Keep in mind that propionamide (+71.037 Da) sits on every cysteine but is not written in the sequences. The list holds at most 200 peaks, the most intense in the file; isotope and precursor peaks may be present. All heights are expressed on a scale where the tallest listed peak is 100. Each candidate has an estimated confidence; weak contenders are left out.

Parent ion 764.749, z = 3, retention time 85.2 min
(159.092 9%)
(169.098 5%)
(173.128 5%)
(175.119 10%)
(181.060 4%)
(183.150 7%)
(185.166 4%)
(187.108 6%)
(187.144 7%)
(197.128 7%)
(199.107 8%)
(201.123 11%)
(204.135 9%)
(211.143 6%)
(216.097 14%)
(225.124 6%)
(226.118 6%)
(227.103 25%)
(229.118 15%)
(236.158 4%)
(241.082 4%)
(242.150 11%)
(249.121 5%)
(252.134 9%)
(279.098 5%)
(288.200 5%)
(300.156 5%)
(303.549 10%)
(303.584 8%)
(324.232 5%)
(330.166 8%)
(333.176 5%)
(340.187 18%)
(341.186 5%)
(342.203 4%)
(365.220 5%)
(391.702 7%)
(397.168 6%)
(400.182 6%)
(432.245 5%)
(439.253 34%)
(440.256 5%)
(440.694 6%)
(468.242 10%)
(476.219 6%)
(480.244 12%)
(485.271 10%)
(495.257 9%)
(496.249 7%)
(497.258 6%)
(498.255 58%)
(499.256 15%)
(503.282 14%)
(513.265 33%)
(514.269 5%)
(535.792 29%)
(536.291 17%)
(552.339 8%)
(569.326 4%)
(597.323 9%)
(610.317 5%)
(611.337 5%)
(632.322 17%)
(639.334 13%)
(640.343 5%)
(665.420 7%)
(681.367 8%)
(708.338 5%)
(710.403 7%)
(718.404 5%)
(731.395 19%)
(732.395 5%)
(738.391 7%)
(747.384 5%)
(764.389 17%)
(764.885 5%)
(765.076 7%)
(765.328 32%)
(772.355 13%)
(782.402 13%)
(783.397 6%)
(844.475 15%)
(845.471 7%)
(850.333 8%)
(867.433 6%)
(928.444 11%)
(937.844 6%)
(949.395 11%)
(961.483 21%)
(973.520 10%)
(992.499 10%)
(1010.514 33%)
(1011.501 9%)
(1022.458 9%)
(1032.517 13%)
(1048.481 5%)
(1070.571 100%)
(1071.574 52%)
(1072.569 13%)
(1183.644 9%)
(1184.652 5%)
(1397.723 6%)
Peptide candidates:
  QLDGVPATIDVLPEIVEAVEGK	very strong, 99%
Formula: C102H170N24O35
Matched intensity: 63%
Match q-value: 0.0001
Protein: (S)-2-hydroxy-acid oxidase (HAO1, E1BC79)
Position in protein: 264-285
Explained peaks: 169.10 (int PA), 183.15 (int LP-CO), 187.11 (y2-NH3), 197.13 (int VP), 199.11 (int PE-CO), 201.12 (int LD-CO), 204.14 (y2), 211.14 (int LP), 225.12 (b2-NH3), 227.10 (int PE), 229.12 (int LD), 242.15 (b2), 300.16 (int VEA), 330.17 (int TID), 333.18 (y3), 340.19 (int LPE), 342.20 (int EIV), 397.17 (b4-NH3), 432.25 (y4), 439.25 (int VLPE), 440.26 (int VLPE iso1), 485.27 (y5-H2O), 495.26 (b5-H2O), 498.26 (int PATID), 499.26 (int PATID iso1), 503.28 (y5), 513.27 (b5), 514.27 (b5 iso1), 535.79 (y10++), 536.29 (y10++ iso1), 597.32 (int PATIDV), 610.32 (b6), 632.32 (y6), 639.33 (int PEIVEA), 640.34 (int PEIVEA iso1), 731.40 (y7), 732.40 (y7 iso1), 782.40 (b8), 844.48 (y8), 845.47 (y8 iso1), 973.52 (y9), 992.50 (b10-H2O), 1010.51 (b10), 1070.57 (y10), 1071.57 (y10 iso1), 1072.57 (y10 iso2), 1183.64 (y11), 1184.65 (y11 iso1)

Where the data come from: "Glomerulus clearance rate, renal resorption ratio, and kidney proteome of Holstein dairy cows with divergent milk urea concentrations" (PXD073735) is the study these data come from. Sampled organism(s): Bos taurus. Recorded for this sample: strain: German Holstein; material: kidney cortex and medulla; medium: total mixed ration, 15% crude protein. enzyme=trypsin. The instrument was Q Exactive HF.